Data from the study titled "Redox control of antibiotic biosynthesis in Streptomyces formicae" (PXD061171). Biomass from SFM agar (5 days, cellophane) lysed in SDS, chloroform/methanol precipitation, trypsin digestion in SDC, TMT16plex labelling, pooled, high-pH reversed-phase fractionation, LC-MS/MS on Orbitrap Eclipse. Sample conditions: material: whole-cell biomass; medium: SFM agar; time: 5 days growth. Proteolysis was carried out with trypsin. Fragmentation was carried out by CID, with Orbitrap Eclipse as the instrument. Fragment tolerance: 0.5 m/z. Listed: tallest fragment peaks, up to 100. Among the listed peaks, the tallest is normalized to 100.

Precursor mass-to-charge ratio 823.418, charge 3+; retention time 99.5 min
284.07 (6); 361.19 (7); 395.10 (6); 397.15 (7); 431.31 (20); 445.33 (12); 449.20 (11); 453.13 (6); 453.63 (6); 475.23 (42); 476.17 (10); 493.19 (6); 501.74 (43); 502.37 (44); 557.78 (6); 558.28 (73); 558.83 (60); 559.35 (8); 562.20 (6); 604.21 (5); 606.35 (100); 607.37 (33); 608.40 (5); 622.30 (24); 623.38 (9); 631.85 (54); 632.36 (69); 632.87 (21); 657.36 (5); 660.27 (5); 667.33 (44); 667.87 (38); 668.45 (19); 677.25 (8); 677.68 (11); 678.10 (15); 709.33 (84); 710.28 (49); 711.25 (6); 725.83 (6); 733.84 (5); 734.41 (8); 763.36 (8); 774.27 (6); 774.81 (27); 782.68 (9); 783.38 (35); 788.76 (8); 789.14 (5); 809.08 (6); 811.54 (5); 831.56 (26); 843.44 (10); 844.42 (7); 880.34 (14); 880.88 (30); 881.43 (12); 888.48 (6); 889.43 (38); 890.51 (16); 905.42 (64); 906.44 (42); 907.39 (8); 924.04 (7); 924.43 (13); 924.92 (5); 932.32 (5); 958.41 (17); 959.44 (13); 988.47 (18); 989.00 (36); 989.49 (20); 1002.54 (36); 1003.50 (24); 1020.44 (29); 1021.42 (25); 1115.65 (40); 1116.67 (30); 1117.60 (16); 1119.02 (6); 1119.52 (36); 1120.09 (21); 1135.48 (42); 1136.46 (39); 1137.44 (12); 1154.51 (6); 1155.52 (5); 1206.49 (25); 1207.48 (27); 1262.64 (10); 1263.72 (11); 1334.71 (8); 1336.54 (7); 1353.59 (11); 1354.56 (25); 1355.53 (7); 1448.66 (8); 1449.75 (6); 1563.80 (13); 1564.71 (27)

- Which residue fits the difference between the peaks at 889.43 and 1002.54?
  The gap equals 113.11 and corresponds to leucine or isoleucine (L/I), which has a residue mass of 113.08.

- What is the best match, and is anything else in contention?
  [TMTpro]-GMIPGEILFADDPVSFNEGR (99%)

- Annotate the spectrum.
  {"361.19": "y3+", "475.23": "y4+", "622.30": "y5+", "709.33": "y6+", "905.42": "y8+", "453.13": "y8++", "1020.44": "y9+", "1135.48": "y10+", "1206.49": "y11+", "1353.59": "y12+", "677.68": "y12++", "733.84": "y13++", "493.19": "b2+", "606.35": "b3+", "889.43": "b6+", "1002.54": "b7+", "1115.65": "b8+", "1262.64": "b9+", "667.33": "b10++", "1563.80": "b12+", "782.68": "b12++", "880.88": "b14++", "924.43": "b15++", "1119.52": "b18++", "888.48": "y8-NH3+", "1336.54": "y12-NH3+", "988.47": "y18++ or b16-H2O++", "476.17": "y4+ isotope", "607.37": "b3+ isotope", "623.38": "y5+ isotope", "710.28": "y6+ isotope", "890.51": "b6+ isotope", "906.44": "y8+ isotope", "1003.50": "b7+ isotope", "1116.67": "b8+ isotope"}

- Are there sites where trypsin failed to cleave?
  Missed cleavages: none.